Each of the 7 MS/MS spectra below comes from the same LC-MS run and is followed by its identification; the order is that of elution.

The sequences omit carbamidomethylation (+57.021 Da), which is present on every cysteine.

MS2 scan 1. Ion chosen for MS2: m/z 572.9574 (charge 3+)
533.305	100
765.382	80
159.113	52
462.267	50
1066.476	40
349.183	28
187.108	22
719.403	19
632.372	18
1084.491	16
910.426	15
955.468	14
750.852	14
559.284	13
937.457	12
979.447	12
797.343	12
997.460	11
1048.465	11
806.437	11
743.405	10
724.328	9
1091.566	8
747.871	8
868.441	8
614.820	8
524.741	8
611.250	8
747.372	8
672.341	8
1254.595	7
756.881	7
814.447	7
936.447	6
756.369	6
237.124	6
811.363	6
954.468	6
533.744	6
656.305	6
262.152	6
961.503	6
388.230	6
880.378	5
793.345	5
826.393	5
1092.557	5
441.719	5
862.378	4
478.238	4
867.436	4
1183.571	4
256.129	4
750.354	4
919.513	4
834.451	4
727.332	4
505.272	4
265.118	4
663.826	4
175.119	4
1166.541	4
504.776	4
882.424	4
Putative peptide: SVSVDHGDLSSVALSSR at M+1
Reliability: almost certain
Neutral mass: 1715.850 Da (M+1 peak)
Identified fragments:
mz,ion
159.113,a2
175.119,y1
187.108,b2
256.129,b3-H2O
262.152,y2
349.183,y3
462.267,y4
533.305,y5
533.744,b11-H2O++
614.820,y12++
632.372,y6
719.403,y7
765.382,y15++
797.343,b8
806.437,y8
910.426,b9
919.513,y9
979.447,b10-H2O
997.460,b10
1066.476,b11-H2O
1084.491,b11
1091.566,y11
1254.595,b13

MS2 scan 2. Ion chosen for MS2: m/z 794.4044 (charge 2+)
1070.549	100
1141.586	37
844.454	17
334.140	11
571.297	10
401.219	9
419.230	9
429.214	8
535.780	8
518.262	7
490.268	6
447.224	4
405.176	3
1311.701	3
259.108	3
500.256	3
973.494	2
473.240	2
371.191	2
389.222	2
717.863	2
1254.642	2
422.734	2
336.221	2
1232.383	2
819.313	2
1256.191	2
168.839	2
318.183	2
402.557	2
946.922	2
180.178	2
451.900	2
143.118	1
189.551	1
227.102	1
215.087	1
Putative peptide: EFGIAPEPTTEQLR
Reliability: highly likely
Neutral mass: 1586.794 Da
Identified fragments:
mz,ion
227.102,internal PE
259.108,b2-H2O
318.183,internal FGI
334.140,b3
371.191,internal EQL
389.222,internal FGIA
419.230,a4
422.734,y7++
429.214,b4-H2O
447.224,b4
490.268,a5
500.256,b5-H2O
518.262,b5
535.780,y9++
571.297,y10++
844.454,y7
973.494,y8
1070.549,y9
1141.586,y10
1311.701,y12

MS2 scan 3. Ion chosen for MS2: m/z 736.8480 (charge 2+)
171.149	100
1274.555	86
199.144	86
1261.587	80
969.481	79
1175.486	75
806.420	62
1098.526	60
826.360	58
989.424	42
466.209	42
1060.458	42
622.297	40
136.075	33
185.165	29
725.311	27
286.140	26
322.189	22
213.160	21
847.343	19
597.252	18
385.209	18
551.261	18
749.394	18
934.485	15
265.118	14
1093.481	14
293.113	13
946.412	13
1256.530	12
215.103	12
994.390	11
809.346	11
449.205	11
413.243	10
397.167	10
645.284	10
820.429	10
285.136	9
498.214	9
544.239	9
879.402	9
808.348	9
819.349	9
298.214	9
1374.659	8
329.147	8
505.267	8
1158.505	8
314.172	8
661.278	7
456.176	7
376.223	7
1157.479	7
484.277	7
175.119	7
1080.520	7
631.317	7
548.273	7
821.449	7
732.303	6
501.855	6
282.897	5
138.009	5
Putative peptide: VVVDAYTGAMHFY
Reliability: almost certain
Neutral mass: 1471.681 Da
Identified fragments:
mz,ion
136.075,imm. Y
171.149,a2
199.144,b2
215.103,internal VD
265.118,internal YT
285.136,internal HF
286.140,internal VDA
298.214,b3
314.172,internal VVD
329.147,y2
385.209,internal VVDA
397.167,internal GAMH
413.243,b4
449.205,internal VDAY
466.209,y3
484.277,b5
597.252,y4
725.311,y6
808.348,y7-H2O
826.360,y7
989.424,y8
1060.458,y9
1157.479,y10-H2O
1175.486,y10
1256.530,y11-H2O
1274.555,y11

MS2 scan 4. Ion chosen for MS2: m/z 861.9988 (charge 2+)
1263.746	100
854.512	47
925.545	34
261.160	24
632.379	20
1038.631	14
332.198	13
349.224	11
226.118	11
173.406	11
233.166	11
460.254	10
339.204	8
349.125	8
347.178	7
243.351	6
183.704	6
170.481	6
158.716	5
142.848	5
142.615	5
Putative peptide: IFAQPQIAPAQAVLQK
Reliability: highly likely
Neutral mass: 1721.983 Da
Identified fragments:
mz,ion
226.118,internal QP
233.166,a2
261.160,b2
332.198,b3
339.204,internal PQI
460.254,b4
632.379,y12++
854.512,y8
925.545,y9
1038.631,y10
1263.746,y12

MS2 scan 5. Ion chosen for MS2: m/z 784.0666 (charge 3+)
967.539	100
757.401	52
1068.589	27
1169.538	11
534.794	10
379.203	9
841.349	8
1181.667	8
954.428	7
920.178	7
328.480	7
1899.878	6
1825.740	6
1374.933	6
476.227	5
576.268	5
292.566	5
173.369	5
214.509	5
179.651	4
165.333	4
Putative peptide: WFTYNELSQITPLPIAWDR
Reliability: highly likely
Neutral mass: 2349.178 Da
Identified fragments:
mz,ion
379.203,y6++
476.227,y3
534.794,y9++
757.401,y6
841.349,b6
954.428,b7
967.539,y8
1068.589,y9
1169.538,b9
1181.667,y10

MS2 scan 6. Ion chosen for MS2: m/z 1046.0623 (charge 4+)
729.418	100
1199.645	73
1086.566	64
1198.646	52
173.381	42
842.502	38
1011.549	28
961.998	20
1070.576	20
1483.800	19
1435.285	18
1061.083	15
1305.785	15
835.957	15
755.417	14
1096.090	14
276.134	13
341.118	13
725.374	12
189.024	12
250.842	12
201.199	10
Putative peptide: LTELLKQ[+0.9840]DQGAPLSVAEQVVSIFAGTNGLLDELPVADVTK at M+1
Reliability: highly likely
Neutral mass: 4180.220 Da (M+1 peak)
Identified fragments:
mz,ion
276.134,internal FAG
729.418,y7
842.502,y8
961.998,b18++
1011.549,b19++
1061.083,b20++
1070.576,b9
1086.566,y10
1096.090,b21-NH3++
1198.646,b11
1199.645,y11
1483.800,y14

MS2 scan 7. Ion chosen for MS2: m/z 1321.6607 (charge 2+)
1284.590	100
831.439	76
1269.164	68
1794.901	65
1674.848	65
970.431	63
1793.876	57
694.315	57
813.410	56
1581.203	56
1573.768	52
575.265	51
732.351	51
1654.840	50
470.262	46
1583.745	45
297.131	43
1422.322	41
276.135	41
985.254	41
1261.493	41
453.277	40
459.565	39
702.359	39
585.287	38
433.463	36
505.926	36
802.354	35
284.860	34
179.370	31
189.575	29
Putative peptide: VSVSTIDFPLWISQVFEGGNFQAT
Reliability: highly likely
Neutral mass: 2641.307 Da
Identified fragments:
mz,ion
694.315,y7
702.359,b7
831.439,b8-H2O
970.431,y9
1284.590,y12
1583.745,y14
1793.876,y16

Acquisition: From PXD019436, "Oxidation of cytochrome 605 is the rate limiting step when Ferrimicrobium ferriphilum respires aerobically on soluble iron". The specimen is from Ferrimicrobium acidiphilum DSM 19497. The sample: strain: DSM 19497; material: cells. Digestion enzyme: trypsin. Setup: Orbitrap Fusion, HCD.